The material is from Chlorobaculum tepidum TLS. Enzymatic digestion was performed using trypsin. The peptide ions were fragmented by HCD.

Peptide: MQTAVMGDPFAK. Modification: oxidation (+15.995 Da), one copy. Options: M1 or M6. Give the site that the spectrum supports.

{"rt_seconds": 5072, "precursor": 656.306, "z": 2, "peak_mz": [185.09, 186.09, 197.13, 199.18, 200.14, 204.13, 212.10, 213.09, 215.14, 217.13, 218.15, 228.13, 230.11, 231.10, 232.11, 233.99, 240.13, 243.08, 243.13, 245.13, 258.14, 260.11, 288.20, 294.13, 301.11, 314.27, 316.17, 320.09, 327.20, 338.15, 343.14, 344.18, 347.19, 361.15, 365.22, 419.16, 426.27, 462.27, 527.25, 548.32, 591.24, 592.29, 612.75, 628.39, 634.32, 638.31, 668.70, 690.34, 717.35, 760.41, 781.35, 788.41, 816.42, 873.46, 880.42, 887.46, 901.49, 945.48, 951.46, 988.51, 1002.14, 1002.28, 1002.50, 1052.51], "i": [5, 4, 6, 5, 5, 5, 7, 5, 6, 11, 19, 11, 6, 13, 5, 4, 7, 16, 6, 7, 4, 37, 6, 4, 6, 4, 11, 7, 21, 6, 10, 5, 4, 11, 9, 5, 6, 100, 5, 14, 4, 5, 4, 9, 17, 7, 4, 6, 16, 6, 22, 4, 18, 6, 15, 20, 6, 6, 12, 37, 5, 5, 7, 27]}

ion(s): b2 at 260.11, y7 at 781.35 and y10 at 1052.51 | fits: M6 | does not fit: M1. Site assignment: M6 (MQTAVM[Oxidation]GDPFAK).

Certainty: high, 99%
Identified fragments: 462.27 (y4); 260.11 (b2); 988.51 (y10-CH4SO); 1052.51 (y10); 781.35 (y7); 887.46 (y9-CH4SO); 218.15 (y2); 816.42 (y8-CH4SO); 634.32 (y6); 717.35 (y7-CH4SO); 243.08 (b2-NH3); 880.42 (y8); 951.46 (y9); 316.17 (int(PFA)); 217.13 (int(PF-CO)); 361.15 (b3); 343.14 (b3-H2O); 365.22 (y3); 245.13 (int(PF)); 212.10 (int(QT-H2O)); 320.09 (int(M[Oxidation]GD)); 230.11 (int(QT)); 185.09 (int(DP-CO)); 232.11 (a2); 419.16 (int(VM[Oxidation]GD)); 213.09 (int(DP)); 200.14 (y2-H2O)